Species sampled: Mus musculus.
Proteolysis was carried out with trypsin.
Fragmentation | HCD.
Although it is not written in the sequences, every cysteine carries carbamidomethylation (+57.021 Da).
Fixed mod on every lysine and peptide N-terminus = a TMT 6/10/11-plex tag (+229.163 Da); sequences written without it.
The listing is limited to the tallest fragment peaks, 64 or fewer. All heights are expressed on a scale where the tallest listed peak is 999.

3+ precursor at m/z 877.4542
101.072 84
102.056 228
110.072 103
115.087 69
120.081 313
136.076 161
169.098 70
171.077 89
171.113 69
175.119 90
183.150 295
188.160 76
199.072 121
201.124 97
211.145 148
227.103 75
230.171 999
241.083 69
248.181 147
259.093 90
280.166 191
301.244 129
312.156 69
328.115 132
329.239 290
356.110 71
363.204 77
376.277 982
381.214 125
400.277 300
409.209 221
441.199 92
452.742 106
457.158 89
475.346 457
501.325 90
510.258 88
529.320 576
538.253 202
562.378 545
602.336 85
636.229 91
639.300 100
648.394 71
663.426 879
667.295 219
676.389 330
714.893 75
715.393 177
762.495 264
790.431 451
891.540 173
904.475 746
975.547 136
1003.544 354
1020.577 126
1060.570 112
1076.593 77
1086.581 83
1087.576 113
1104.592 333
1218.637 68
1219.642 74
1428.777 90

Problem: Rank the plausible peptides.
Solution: VAEFNNVTPLS[Phospho]EEEVTSVK
Confidence in the match: 99%
Close rivals: none in contention

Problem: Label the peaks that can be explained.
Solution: 102.056: imm(E), 120.081: imm(F), 183.150: int PL-CO, 201.124: int VT, 211.145: int PL, 230.171: cleaved tag, 241.083: int EE-H2O, 259.093: int EE, 301.244: a1, 329.239: b1, 376.277: y1, 400.277: b2, 475.346: y2, 501.325: a3, 529.320: b3, 562.378: y3, 636.229: int PLS[Phospho]EE, 648.394: a4, 663.426: y4, 676.389: b4, 714.893: y11-H3PO4^2+, 762.495: y5, 790.431: b5, 891.540: y6, 904.475: b6, 975.547: a7, 1003.544: b7, 1020.577: y7, 1076.593: a8, 1086.581: b8-H2O, 1104.592: b8, 1218.637: y9-H3PO4, 1219.642: y9-H3PO4 iso1, 1428.777: y11-H3PO4

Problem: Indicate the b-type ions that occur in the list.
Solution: b1, b2, b3, b4, b5, b6, b7 and b8.

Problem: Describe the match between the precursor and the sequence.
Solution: The calculated value is m/z 877.4504, and the resulting error is +4.3 ppm.